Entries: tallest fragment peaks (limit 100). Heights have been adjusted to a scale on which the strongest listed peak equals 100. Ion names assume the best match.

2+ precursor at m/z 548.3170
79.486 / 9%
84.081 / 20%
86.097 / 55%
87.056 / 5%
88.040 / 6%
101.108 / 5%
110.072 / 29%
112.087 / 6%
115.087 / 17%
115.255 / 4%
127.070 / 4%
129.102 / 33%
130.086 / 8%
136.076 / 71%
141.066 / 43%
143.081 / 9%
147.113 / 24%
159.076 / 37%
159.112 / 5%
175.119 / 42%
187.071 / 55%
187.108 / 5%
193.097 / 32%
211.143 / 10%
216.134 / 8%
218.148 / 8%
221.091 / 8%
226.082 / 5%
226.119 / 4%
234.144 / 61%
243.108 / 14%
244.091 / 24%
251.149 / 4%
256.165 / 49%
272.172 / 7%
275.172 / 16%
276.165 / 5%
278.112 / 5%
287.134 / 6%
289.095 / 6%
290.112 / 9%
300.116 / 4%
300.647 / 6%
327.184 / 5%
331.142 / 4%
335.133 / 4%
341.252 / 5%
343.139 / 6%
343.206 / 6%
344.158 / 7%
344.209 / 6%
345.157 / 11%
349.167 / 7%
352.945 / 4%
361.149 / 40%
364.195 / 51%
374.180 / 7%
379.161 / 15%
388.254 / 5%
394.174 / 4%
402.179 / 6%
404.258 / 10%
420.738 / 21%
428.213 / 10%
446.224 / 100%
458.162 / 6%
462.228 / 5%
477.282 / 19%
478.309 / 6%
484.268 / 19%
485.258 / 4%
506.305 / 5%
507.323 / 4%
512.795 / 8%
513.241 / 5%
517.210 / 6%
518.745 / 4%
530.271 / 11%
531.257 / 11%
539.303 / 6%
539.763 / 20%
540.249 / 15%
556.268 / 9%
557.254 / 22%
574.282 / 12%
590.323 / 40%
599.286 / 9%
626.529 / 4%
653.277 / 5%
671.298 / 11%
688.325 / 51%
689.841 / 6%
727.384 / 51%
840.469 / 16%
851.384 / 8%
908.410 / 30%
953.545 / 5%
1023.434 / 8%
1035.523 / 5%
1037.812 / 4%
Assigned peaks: 84.081 is imm. K-NH3; 86.097 is imm. L/I; 101.108 is imm. K; 110.072 is imm. H; 112.087 is imm. R-NH3; 115.087 is a2; 129.102 is y1-H2O; 130.086 is y1-NH3; 143.081 is b2; 147.113 is y1; 256.165 is b3; 364.195 is y6²⁺; 404.258 is y3; 420.738 is y7²⁺; 477.282 is y8²⁺; 478.309 is a5; 506.305 is b5; 512.795 is y9²⁺; 539.303 is parent-H2O²⁺; 590.323 is y5; 727.384 is y6; 840.469 is y7; 953.545 is y8
Candidates: {"AALLHGETRK": "99%"}
Modified residues: none
Calculated mass: 1094.6196 Da
Share of listed intensity explained: 31%
Neutral mass: 1094.619 Da
Stretches of unproven order: G6-E7, T8-R9

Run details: The biological material was derived from Homo sapiens. Recorded for this sample: strain: HEK293; material: cell lysate; extract: GFP-Trap affinity pull-down. Proteins were subjected to digestion with trypsin. Note that the data were acquired on Q Exactive HF-X with HCD fragmentation.